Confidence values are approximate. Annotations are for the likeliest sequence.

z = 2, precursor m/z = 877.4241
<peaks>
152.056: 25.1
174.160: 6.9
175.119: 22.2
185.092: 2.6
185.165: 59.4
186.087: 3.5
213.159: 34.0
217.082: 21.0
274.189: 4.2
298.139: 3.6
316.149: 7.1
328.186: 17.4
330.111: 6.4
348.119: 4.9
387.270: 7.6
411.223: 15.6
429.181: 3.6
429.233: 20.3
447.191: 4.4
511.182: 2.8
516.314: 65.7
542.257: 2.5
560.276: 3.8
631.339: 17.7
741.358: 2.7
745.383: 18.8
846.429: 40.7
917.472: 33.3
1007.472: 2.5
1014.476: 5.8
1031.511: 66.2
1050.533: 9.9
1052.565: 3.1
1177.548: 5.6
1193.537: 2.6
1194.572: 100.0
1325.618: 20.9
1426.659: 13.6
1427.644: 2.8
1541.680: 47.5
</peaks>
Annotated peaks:
175.119: y1+
274.189: y2+
387.270: y3+
516.314: y4+
631.339: y5+
745.383: y6+
846.429: y7+
917.472: y8+
1031.511: y9+
1194.572: y10+
1325.618: y11+
1426.659: y12+
1541.680: y13+
213.159: b2+
328.186: b3+
429.233: b4+
560.276: b5+
1014.476: y9-NH3+
1177.548: y10-NH3+
411.223: b4-H2O+
185.165: a2+
186.087: internal-NA
217.082: internal-DT
298.139: internal-VDT-H2O
316.149: internal-VDT
447.191: internal-VDTM
511.182: internal-DTMY
Match: IVDTMYNATNN(+0.98)ELVR, 0.99
Modifications: deamidation on N11
Formula: C74H120N20O27S
Monoisotopic mass: 1752.8353 Da
Share of listed intensity explained: 90%
Bonds covered: 13 of 14
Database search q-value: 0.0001
Source protein: Small ribosomal subunit protein eS8 (rps-8, P48156)
Protein's organism: Caenorhabditis elegans
Order taken from the database: I1-V2

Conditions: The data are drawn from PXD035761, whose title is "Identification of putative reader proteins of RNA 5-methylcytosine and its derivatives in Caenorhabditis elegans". Sample origin: Caenorhabditis elegans. Recorded for this sample: material: whole worm lysate, RNA bait pulldown; time: gravid adult; medium: NGM plates with E. coli HB101. Protease used: trypsin. The peptides were measured on Q Exactive. Where isotope peaks gave a fragment's charge, it was converted to its singly charged m/z.